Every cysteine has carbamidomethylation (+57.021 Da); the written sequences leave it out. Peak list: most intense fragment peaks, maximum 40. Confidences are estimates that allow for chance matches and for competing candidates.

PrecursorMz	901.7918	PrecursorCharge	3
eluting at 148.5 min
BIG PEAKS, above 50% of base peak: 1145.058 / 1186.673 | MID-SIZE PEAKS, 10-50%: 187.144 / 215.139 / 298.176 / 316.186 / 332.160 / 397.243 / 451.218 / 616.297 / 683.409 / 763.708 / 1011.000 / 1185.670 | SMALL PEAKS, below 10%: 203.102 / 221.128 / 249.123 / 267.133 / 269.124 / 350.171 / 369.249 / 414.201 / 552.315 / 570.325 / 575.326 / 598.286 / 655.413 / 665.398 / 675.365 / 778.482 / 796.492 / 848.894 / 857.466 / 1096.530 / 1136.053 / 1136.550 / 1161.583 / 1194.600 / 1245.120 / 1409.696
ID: TLTVPGNPEGTQVTFSEQEINTGRK (prob. 0.90)
Mods: none; Intensity explained: 55%; Bonds covered: 8 of 24; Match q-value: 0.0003; Neutral mass: 2702.354 Da
Fragment matches: 187.144 -> a2; 215.139 -> b2; 221.128 -> int TF-28; 249.123 -> int TF; 269.124 -> int PGN; 298.176 -> b3-18; 316.186 -> b3; 397.243 -> b4-18; 575.326 -> y5; 1011.000 -> y18^2; 1096.530 -> y20^2; 1136.053 -> y21-18^2; 1136.550 -> y21-17^2; 1145.058 -> y21^2; 1161.583 -> y10; 1194.600 -> y22^2; 1245.120 -> y23^2; 1409.696 -> y12

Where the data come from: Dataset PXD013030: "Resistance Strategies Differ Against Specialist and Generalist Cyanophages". The sample: organism: Synechococcus; treatment: cyanophage infection. Proteins were cut into peptides with trypsin. Instrument: Q Exactive, HCD.